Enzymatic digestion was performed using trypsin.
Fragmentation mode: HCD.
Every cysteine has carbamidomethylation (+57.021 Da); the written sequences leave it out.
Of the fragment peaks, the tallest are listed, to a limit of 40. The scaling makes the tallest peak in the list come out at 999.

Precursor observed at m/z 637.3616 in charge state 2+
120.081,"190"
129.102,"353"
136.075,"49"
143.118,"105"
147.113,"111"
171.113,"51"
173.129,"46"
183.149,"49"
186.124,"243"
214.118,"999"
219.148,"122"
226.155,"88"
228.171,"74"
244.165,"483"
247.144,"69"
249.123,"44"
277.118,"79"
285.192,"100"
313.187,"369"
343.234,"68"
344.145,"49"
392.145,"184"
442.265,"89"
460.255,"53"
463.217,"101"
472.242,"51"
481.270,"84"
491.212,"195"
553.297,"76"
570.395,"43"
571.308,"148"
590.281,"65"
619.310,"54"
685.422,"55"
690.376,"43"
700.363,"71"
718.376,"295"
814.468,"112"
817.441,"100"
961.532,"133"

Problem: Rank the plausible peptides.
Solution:
  [Carbamyl]-GIVFEDVKVPK [99%]

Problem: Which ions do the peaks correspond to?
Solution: 120.081 immonium F; 129.102 y1-H2O; 147.113 y1; 186.124 a2; 214.118 b2; 219.148 int VF-CO; 226.155 y2-H2O; 228.171 int VK; 244.165 y2; 247.144 int VF; 249.123 int FE-CO; 277.118 int FE; 285.192 a3; 313.187 b3; 343.234 y3; 344.145 int EDV; 392.145 int FED; 442.265 int DVKV; 460.255 b4; 472.242 int EDVK; 481.270 y8^2; 491.212 int VFED; 570.395 y5; 685.422 y6; 814.468 y7; 961.532 y8

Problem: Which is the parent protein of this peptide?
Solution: Medium-chain specific acyl-CoA dehydrogenase, mitochondrial (ACADM, P11310), residues 249 to 259.

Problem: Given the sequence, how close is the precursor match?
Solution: By calculation the m/z is 637.3612, which means an error of +0.7 ppm.

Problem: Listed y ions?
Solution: y1, y2, y3, y5, y6, y7 and y8.